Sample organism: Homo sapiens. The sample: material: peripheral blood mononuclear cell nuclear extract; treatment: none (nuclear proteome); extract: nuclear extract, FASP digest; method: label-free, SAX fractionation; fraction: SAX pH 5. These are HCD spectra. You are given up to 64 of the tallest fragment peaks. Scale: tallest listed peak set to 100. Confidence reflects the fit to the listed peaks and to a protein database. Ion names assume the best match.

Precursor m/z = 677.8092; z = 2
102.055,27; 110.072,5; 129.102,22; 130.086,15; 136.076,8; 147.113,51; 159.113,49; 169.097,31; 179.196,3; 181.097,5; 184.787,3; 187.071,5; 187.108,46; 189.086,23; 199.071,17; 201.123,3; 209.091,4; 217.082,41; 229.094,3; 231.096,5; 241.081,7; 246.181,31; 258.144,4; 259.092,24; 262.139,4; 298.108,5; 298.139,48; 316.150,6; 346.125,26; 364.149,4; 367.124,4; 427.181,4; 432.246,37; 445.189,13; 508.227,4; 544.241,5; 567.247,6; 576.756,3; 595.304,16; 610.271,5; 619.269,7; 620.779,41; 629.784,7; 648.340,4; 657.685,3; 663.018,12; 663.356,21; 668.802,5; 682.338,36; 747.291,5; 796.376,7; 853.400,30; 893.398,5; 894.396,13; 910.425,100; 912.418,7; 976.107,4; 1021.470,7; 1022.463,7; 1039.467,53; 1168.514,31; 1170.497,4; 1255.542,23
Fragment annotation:
- 147.113: y_1+ +K
- 246.181: y_2+ +V
- 432.246: y_4+ +GE
- 595.304: y_5+ +Y
- 682.338: y_6+ +S
- 796.376: y_7+ +N
- 853.400: y_8+ +G
- 910.425: y_9+ +G
- 1039.467: y_10+ +E
- 1168.514: y_11+ +E
- 1255.542: y_12+ +S
- 187.108: b_2+ +VS
- 316.150: b_3+ +E
- 445.189: b_4+ +E
- 129.102: y_1-H2O+
- 130.086: y_1-NH3+
- 893.398: y_9-NH3+
- 619.269: y_12-H2O++
- 169.097: b_2-H2O+
- 298.139: b_3-H2O+
- 427.181: b_4-H2O+
- 159.113: a_2+
- 668.802: precursor-H2O++
- 187.071: EG internal
- 189.086: SE-CO internal
- 199.071: SE-H2O internal
- 217.082: SE internal
- 229.094: GGN internal
- 231.096: EE-CO internal
- 241.081: EE-H2O internal
- 259.092: EE internal
- 346.125: SEE internal
- 102.055: Imm-E
- 136.076: Imm-Y
Rank 1: VSEEGGNSYGEVK
Confidence in the match: firm, 99%
Mods: none
Monoisotopic mass: 1353.6048 Da
Precursor mass error: -0.7 ppm
Intensity explained: 81%
Protein match: Junctional adhesion molecule A (F11R, Q9Y624)
Organism: Homo sapiens
Residues the ladder does not order: G10-E11